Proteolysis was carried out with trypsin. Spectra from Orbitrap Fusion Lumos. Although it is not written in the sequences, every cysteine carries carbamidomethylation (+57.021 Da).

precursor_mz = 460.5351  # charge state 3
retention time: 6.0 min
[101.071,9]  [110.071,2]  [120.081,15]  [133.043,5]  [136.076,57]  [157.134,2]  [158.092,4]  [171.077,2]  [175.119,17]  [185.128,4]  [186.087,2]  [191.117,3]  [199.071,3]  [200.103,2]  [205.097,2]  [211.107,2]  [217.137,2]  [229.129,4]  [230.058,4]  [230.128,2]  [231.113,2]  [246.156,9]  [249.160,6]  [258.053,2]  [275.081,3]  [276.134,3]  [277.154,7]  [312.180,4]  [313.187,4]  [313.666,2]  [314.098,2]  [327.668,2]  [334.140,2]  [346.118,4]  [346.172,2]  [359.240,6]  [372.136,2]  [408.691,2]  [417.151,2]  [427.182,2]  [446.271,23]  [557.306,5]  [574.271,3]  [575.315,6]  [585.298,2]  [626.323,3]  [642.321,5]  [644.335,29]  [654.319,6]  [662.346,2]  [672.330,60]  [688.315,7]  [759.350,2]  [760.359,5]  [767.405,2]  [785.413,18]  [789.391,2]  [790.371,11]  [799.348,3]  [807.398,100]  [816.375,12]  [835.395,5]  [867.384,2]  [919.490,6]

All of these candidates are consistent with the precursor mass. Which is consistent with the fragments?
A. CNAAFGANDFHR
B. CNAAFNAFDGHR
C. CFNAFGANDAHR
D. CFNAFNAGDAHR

A. Per candidate, the matched b and y ions number 11 for A, 7 for B, 2 for C and 2 for D.

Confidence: confident, 99%
Matched peaks: 175.119 is y1, 120.081 is F immonium, 816.375 is y7, 688.315 is y5, 133.043 is a1, 346.118 is b3, 158.092 is y1-NH3, 312.180 is y2, 275.081 is b2, 799.348 is y7-NH3, 574.271 is y4, 110.071 is H immonium, 408.691 is y7^2, 258.053 is b2-NH3, 759.350 is y6, 230.128 is y3^2, 417.151 is b4